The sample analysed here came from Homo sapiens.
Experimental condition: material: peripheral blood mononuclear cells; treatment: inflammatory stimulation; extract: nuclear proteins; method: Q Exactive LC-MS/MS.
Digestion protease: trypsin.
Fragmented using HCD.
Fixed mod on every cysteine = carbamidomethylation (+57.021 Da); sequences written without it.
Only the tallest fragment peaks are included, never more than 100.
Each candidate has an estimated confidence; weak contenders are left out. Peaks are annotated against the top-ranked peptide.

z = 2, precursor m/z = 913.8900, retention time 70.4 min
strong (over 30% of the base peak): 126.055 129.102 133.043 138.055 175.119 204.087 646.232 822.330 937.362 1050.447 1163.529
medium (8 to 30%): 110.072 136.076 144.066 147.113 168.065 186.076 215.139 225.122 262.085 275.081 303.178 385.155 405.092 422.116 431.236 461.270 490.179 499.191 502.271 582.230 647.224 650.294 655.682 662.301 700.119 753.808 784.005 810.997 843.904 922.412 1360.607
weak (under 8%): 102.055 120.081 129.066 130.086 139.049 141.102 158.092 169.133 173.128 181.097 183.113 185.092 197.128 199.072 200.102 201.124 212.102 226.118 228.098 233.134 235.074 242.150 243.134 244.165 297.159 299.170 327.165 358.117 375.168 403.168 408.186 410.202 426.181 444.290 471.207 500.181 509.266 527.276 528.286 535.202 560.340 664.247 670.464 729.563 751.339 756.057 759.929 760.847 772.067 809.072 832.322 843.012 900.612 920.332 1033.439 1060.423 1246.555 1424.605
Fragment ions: y(1) +R 175.12, y(2) +Q 303.18, y(3) +Q 431.24, y(4) +A 502.27, y(5) +C 662.30, y(6) +C 822.33, y(7) +D 937.36, y(8) +L 1050.45, y(9) +I 1163.53, y(11) +NM[Oxidation] 1424.61, b(2) +EL 243.13, b(3) +C 403.17, b(5) +NM[Oxidation] 664.25, y(1)-NH3 158.09, y(7)-NH3 920.33, y(11)-CH4SO 1360.61, b(2)-H2O 225.12, b(3)-H2O 385.16, b(4)-H2O 499.19, b(4)-NH3 500.18, b(5)-H2O 646.23, b(5)-NH3 647.22, a(1) 102.06, a(2) 215.14, a(3) 375.17, internal CNM[Oxidation] 422.12, internal LCNM[Oxidation] 535.20, C(cam) immonium 133.04
Peptide: ELCNM[Oxidation]ILDCCAQQR
Certainty: confident, 99%
Mods: oxidation on M5
Precursor error: +4.1 ppm
Matched intensity: 44%
Source protein: Pre-mRNA-splicing factor CWC22 homolog (CWC22, Q9HCG8)
Residues: 488-501
Residues the ladder does not order: E1-L2, N4-M5